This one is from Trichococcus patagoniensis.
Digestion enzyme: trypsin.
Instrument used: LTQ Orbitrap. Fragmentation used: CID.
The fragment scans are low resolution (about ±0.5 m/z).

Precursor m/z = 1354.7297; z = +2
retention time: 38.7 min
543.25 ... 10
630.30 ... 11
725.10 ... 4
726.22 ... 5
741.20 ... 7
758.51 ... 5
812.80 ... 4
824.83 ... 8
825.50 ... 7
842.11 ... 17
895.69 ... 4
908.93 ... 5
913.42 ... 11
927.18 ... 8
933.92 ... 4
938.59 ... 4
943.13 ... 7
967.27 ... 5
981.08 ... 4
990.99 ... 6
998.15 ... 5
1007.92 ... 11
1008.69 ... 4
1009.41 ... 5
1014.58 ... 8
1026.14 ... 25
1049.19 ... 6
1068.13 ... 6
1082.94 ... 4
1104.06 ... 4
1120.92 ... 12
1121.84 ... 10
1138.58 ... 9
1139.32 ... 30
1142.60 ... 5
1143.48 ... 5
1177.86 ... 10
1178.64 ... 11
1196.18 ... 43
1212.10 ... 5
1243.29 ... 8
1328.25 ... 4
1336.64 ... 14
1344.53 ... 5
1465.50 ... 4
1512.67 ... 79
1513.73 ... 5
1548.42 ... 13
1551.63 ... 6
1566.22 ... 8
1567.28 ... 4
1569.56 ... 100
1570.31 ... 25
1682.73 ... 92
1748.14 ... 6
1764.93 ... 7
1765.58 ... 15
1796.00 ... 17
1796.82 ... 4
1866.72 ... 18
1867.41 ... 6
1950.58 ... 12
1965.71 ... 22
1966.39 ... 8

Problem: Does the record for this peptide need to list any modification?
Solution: The answer is no.

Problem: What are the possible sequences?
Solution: LATEDNVVAILGPATTGAANAQSPAVTR
Certainty: confident, 99%
Other contenders: none

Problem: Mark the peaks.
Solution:
543.25: y5
630.30: y6
725.10: b7-H2O
726.22: b7-NH3
741.20: y7-NH3
842.11: b8
913.42: b9
933.92: y20++
943.13: y9
998.15: a10
1009.41: b10-NH3
1026.14: b10
1068.13: y11-NH3
1138.58: y24-H2O++
1139.32: b11
1196.18: b12
1212.10: y25++
1243.29: y13
1344.53: y14
1465.50: b15
1512.67: y16
1513.73: y16 M+1
1548.42: b16-H2O
1551.63: y17-H2O
1569.56: y17
1682.73: y18
1765.58: b19
1866.72: y20
1950.58: b21
1965.71: y21

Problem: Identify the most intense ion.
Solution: Peak at m/z 1569.56, assigned y17: the last 17 residues (GPATTGAANAQSPAVTR), charge 1+.